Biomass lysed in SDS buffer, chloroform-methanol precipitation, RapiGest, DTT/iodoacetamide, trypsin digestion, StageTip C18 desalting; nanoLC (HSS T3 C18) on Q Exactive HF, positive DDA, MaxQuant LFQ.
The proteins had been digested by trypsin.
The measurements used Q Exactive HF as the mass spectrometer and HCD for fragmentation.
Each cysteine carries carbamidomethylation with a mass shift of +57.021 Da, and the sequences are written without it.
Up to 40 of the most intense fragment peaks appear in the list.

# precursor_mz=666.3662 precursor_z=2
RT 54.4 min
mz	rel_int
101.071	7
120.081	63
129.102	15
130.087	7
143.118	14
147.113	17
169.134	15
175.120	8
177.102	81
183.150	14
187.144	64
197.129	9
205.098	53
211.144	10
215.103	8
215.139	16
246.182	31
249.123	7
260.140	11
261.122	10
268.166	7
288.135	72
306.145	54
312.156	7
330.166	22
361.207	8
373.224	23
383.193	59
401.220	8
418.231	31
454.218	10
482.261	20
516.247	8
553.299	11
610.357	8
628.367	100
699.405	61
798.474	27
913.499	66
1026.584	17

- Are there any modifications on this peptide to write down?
  No modification to report.

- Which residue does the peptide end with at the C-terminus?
  Lysine, written K.

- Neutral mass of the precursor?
  1330.718 Da, the result of (m/z minus 1.00728) times 2.

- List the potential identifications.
  1. GFTIDVAPIGDVK (prob. 99%)

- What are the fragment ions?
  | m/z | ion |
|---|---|
| 147.113 | y1 |
| 246.182 | y2 |
| 361.207 | y3 |
| 418.231 | y4 |
| 628.367 | y6 |
| 699.405 | y7 |
| 798.474 | y8 |
| 913.499 | y9 |
| 1026.584 | y10 |
| 205.098 | b2 |
| 306.145 | b3 |
| 129.102 | y1-H2O |
| 130.087 | y1-NH3 |
| 610.357 | y6-H2O |
| 288.135 | b3-H2O |
| 401.220 | b4-H2O |
| 516.247 | b5-H2O |
| 177.102 | a2 |
| 183.150 | int. PI-CO |
| 187.144 | int. TI-CO |
| 197.129 | int. TI-H2O |
| 211.144 | int. PI |
| 215.103 | int. DV |
| 215.139 | int. TI |
| 249.123 | int. FT |
| 268.166 | int. VAP |
| 312.156 | int. TID-H2O |
| 330.166 | int. TID |
| 383.193 | int. DVAP |
| 482.261 | int. PIGDV |
| 120.081 | imm F |